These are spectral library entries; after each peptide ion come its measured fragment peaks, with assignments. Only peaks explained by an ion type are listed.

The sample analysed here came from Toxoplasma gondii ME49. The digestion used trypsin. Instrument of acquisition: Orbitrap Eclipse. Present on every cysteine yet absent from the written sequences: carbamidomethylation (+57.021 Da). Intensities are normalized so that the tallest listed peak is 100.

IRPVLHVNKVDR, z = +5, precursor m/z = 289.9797
110.071 100 "imm. H"
112.087 21 "imm. R-NH3"
158.092 15 "y1-NH3"
175.119 100 "y1"
253.167 21 "b2-NH3"
270.194 8 "b2"
273.120 12 "y2-NH3"
350.221 13 "b3-NH3"
389.216 19 "y3"
466.314 14 "b4"
517.312 9 "y4"
614.322 12 "y5-NH3"
631.353 20 "y5"
730.424 17 "y6"
Reliability: very strong, 99%

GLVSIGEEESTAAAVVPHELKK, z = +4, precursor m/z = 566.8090
129.101 9 "y1-H2O"
143.082 5 "AA internal"
143.117 33 "a2"
147.112 8 "y1"
159.076 8 "GE-CO internal"
171.112 24 "b2"
173.128 36 "SI-CO internal"
187.070 12 "GE internal"
187.107 8 "VS internal"
197.128 5 "VP internal"
201.122 14 "SI internal"
214.118 7 "AAA internal"
235.118 5 "PH internal"
241.081 7 "EE-H2O internal"
242.149 12 "AAV internal"
258.145 6 "SIG internal"
259.092 9 "EE internal"
270.181 12 "b3"
313.189 6 "AAAV internal"
316.114 6 "GEE internal"
339.202 12 "b4-H2O"
357.213 6 "b4"
376.225 15 "y6 2+"
425.762 9 "y7 2+"
445.156 5 "GEEE internal"
452.287 8 "b5-H2O"
475.293 6 "y8 2+"
477.245 6 "PHEL internal"
510.814 10 "y9 2+"
546.332 22 "y10 2+"
581.849 15 "y11 2+"
605.338 10 "PHELK internal"
632.374 10 "y12 2+"
654.392 5 "y5"
675.893 8 "y13 2+"
751.446 100 "y6"
804.931 5 "y15 2+"
850.513 27 "y7"
897.967 14 "y17 2+"
949.581 20 "y8"
1020.620 18 "y9"
1091.659 13 "y10"
1162.702 5 "y11"
Reliability: very strong, 99%

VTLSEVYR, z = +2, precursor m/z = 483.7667
86.096 38 "imm. L/I"
102.054 3 "imm. E"
136.075 6 "imm. Y"
158.092 2 "y1-NH3"
173.128 37 "a2"
175.118 19 "y1"
183.112 13 "b2-H2O"
187.143 15 "TL-CO internal"
197.128 3 "TL-H2O internal"
201.123 22 "b2"
215.139 6 "TL internal"
217.080 2 "SE internal"
296.197 5 "b3-H2O"
321.155 7 "y2-NH3"
338.182 5 "y2"
420.225 3 "y3-NH3"
425.230 2 "y7-H2O 2+"
437.250 13 "y3"
566.293 15 "y4"
635.313 2 "y5-H2O"
653.325 78 "y5"
766.409 100 "y6"
849.442 5 "y7-H2O"
867.456 53 "y7"
Reliability: very strong, 99%

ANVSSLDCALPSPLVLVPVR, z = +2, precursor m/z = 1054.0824
175.119 5 "y1"
185.092 3 "PS internal"
186.087 10 "b2"
285.156 7 "b3"
354.217 3 "y3-NH3"
371.240 22 "y3"
470.311 6 "y4"
607.382 4 "PSPLVL internal"
892.596 6 "y8"
900.383 4 "b9-H2O"
918.401 4 "b9"
1076.683 78 "y10"
1077.685 100 "y10 13C"
1189.767 14 "y11"
1190.766 19 "y11 13C"
1260.805 10 "y12"
1261.801 14 "y12 13C"
1420.832 8 "y13"
1421.842 12 "y13 13C"
1535.874 8 "y14"
Reliability: very strong, 99%

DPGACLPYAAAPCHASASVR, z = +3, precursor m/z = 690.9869
110.071 9 "imm. H"
133.043 5 "imm. C(cam)"
136.075 7 "imm. Y"
143.081 4 "AA internal"
155.081 5 "PG internal"
159.076 5 "AS internal"
175.119 8 "y1"
185.091 9 "a2"
213.087 9 "b2"
226.119 6 "PGA internal"
233.129 12 "PY-CO internal"
246.128 8 "CL-CO internal"
252.097 8 "b3-H2O"
261.123 9 "PY internal"
270.109 25 "b3"
274.123 4 "CL internal"
289.096 6 "GAC internal"
332.162 19 "PYA internal"
341.145 16 "b4"
364.195 7 "y7 2+"
403.197 16 "PYAA internal"
444.212 8 "y8 2+"
474.237 12 "PYAAA internal"
492.740 28 "y9 2+"
499.232 5 "PGACL internal"
501.175 12 "b5"
519.290 10 "y5"
528.260 6 "y10 2+"
590.331 17 "y6"
599.293 10 "y12 2+"
614.261 14 "b6"
680.833 7 "y13 2+"
727.386 17 "y7"
729.354 41 "y14 2+"
865.902 5 "y16 2+"
887.413 9 "y8"
929.927 6 "y18 2+"
984.471 100 "y9"
1055.507 33 "y10"
1126.551 19 "y11"
1197.584 20 "y12"
1360.646 9 "y13"
1457.702 26 "y14"
Reliability: very strong, 99%